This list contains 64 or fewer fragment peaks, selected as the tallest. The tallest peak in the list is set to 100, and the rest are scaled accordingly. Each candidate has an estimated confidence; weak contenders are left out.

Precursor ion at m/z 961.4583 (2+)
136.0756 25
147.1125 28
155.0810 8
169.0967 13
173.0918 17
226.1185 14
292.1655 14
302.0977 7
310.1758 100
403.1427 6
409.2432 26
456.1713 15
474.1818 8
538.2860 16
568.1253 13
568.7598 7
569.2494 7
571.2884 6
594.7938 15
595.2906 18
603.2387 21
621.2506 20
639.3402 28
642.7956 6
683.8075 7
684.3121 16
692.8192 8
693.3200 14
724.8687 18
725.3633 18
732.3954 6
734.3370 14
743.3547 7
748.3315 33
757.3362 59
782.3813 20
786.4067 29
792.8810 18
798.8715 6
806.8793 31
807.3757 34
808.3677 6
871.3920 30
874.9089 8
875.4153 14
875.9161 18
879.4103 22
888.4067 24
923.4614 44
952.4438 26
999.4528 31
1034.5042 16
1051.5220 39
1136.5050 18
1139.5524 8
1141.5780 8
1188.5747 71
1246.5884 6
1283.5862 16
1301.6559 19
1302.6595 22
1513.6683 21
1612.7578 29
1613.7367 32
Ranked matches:
1. ATADDFIHQHFTEVYK (prob. 99%)
Calculated monoisotopic mass: 1920.9006 Da; Intensity explained: 82%; Cleavages seen: 13 of 15; Protein match: Kelch-like protein 7 (KLHL7, Q8IXQ5); Residues: 163-178; Order taken from the database: A1-T2, A3-D4
Fragment ions: y1 = 147.11; y2 = 310.18; y3 = 409.24; y4 = 538.29; y5 = 639.34; y6 = 786.41; y7 = 923.46; y8 = 1051.52; y9 = 1188.57; y9²⁺ = 594.79; y10 = 1301.66; y11²⁺ = 724.87; y12²⁺ = 782.38; y14²⁺ = 875.42; b2 = 173.09; b5 = 474.18; b6 = 621.25; b7 = 734.34; b8 = 871.39; b9 = 999.45; b10 = 1136.51; b10²⁺ = 568.76; b11 = 1283.59; b12²⁺ = 692.82; b13 = 1513.67; b13²⁺ = 757.34; b14²⁺ = 806.88; b15²⁺ = 888.41; y2-H2O = 292.17; y8-NH3 = 1034.50; b2-H2O = 155.08; b3-H2O = 226.12; b5-H2O = 456.17; b6-H2O = 603.24; b12-H2O²⁺ = 683.81; b12-NH3²⁺ = 684.31; b13-H2O²⁺ = 748.33; parent-H2O²⁺ = 952.44; int(ADD) = 302.10; int(TADD) = 403.14; Imm-Y = 136.08; y9²⁺ isotope = 595.29; b14²⁺ isotope = 807.38; y14²⁺ isotope = 875.92; y10 isotope = 1302.66

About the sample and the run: organism=Homo sapiens. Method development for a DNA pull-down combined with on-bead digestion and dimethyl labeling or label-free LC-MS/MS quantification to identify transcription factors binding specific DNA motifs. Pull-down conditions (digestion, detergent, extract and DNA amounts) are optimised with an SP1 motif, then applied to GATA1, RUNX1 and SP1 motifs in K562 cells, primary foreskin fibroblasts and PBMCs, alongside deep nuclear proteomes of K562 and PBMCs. The sample: method: label-free. Proteins were cut into peptides with trypsin. Fragmentation = HCD.